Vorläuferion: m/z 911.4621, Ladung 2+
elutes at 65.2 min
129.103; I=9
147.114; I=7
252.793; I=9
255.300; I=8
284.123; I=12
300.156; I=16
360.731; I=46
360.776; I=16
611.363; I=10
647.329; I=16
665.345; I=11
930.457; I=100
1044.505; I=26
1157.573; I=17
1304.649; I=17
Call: GELAFFLNPGESLEGNK 90%
Elemental formula: C82H124N20O27
Matched intensity: 69%
Cleavages seen: 7 of 16
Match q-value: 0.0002
Species: Dictyostelium discoideum
Precursor neutral mass: 1820.910 Da
Order not shown by the fragments: G1-L3, A4-F5, P9-E11, S12-N16
Annotated peaks:
129.103	y1-H2O
147.114	y1
284.123	int(PGE)
300.156	b3
647.329	y6
930.457	y9
1044.505	y10
1157.573	y11
1304.649	y12

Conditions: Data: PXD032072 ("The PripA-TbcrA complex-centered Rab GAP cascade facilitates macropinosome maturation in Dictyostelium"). Sample from Dictyostelium discoideum. Cleavage enzyme: trypsin. These are HCD spectra acquired on Q Exactive.